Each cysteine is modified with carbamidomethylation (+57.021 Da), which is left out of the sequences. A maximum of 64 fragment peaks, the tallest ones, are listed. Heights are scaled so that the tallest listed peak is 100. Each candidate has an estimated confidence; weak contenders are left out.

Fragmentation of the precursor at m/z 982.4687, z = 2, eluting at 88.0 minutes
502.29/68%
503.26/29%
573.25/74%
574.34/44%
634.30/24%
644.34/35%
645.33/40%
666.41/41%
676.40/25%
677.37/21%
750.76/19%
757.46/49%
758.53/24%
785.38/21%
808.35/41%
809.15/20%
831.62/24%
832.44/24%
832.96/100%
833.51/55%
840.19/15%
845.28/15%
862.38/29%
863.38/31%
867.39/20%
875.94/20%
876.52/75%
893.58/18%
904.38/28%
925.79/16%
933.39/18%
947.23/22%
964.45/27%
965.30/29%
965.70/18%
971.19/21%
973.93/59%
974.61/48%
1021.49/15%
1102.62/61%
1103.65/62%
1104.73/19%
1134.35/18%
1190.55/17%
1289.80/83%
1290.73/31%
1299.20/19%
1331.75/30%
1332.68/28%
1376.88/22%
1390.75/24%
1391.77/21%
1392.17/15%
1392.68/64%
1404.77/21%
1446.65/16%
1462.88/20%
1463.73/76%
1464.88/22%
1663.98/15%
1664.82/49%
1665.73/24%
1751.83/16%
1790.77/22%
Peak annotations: 502.29 -> y4; 503.26 -> y4 M+1; 573.25 -> y5; 644.34 -> y6; 645.33 -> y12++; 676.40 -> b6; 757.46 -> y7; 758.53 -> y7 M+1; 832.44 -> y15++; 845.28 -> b8-NH3; 862.38 -> b8; 875.94 -> y16++; 904.38 -> y8; 1102.62 -> y10; 1190.55 -> b11-NH3
Candidate sequences: {"NVSPYDGEPTFLAAPTER": "near certain"}
Modifications: none
Precursor error: -4.8 ppm
Explained intensity: 26%
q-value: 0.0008
Stretches of unproven order: N1-V2, P4-D6, G7-E8, P9-T10, P15-R18

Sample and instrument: Organism of origin: Prymnesium parvum. Sample details: strain: 12B1; material: lyophilized cell pellet; extract: tryptic peptides (urea/SDS lysate). enzyme=trypsin. Setup: Orbitrap Fusion, CID. Fragment masses are of low resolution, good to about 0.5 m/z.